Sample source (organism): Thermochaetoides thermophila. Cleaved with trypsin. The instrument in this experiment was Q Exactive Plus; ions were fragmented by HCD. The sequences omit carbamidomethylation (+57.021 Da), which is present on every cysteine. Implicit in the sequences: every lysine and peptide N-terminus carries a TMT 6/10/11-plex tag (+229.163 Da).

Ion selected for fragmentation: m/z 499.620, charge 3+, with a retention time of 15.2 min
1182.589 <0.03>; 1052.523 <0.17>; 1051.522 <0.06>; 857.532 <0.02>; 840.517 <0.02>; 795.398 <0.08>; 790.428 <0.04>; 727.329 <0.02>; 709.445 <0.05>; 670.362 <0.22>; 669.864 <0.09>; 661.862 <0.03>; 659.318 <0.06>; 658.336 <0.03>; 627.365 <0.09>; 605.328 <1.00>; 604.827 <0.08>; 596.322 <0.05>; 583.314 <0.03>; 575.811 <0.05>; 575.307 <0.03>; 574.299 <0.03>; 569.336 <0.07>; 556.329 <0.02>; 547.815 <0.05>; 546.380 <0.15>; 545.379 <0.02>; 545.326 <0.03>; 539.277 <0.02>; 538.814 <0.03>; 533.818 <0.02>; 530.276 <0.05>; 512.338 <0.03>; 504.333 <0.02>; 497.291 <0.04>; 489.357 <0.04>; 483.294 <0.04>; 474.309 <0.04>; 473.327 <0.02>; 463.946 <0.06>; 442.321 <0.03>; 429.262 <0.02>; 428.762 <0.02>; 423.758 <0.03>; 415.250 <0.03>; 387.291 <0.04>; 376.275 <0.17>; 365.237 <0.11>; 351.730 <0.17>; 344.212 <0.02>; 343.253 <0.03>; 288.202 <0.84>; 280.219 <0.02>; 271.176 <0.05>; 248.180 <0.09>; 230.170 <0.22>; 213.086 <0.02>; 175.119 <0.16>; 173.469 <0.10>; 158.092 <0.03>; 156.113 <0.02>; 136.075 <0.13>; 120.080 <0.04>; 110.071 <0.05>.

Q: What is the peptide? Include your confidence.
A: KDGSFTDLR
Posterior probability: 99%

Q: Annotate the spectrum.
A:
b7++	605.33
y2	288.20
whole tag	230.17
b2++	351.73
y1	175.12
y7	795.40
b6++	547.82
b7-H2O++	596.32
y2-NH3	271.18
b5++	497.29
imm. F	120.08
y1-NH3	158.09
b4++	423.76
b6-H2O++	538.81

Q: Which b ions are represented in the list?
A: b2, b4, b5, b6 and b7.

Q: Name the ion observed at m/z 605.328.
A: m/z 605.328 corresponds to b7++, i.e. the first 7 residues (KDGSFTD), charge 2+.